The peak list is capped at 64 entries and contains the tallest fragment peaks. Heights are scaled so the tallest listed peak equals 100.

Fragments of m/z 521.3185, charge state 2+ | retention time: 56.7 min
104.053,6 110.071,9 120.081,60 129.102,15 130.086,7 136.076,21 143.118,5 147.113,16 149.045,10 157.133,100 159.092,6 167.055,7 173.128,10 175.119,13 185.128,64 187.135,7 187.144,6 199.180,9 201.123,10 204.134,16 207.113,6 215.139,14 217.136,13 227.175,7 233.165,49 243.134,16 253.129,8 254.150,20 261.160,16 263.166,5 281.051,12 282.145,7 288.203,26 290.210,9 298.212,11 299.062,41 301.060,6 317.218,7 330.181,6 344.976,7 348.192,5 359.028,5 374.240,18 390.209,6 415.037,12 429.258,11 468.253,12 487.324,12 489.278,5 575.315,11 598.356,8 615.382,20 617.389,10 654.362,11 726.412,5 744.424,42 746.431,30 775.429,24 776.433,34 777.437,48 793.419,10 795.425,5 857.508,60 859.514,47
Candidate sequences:
1. ALLEQLGLGK - near certain
PTMs: none
Molecular formula: C47H84N12O14
Theoretical neutral mass: 1040.6230 Da
Explained intensity: 36%
Cleavages seen: 8 of 9
Observed mass: 1040.622 Da
Interpreted peaks: 129.10 -> y1-H2O | 130.09 -> y1-NH3 | 147.11 -> y1 | 157.13 -> a2 | 185.13 -> b2 | 204.13 -> y2 | 298.21 -> b3 | 317.22 -> y3 | 374.24 -> y4 | 429.26 -> y8²⁺ | 487.32 -> y5 | 598.36 -> y6-NH3 | 615.38 -> y6 | 726.41 -> y7-H2O | 744.42 -> y7 | 857.51 -> y8

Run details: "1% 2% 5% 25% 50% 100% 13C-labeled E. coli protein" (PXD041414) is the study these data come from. The origin of the sample is Escherichia coli. E. coli grown in M9 with 12C/13C glucose mixes; TCA-acetone protein extraction, FASP trypsin digestion; UltiMate 3000 nanoLC with Orbitrap Fusion Tribrid, data-dependent acquisition. Recorded for this sample: material: cells; medium: M9 minimal medium with glucose; extract: TCA-acetone protein extract, FASP tryptic digest; treatment: 13C-glucose labelling; dose: 5% 13C atom abundance. Proteins were digested with trypsin. Spectra were recorded on Orbitrap Fusion using HCD fragmentation.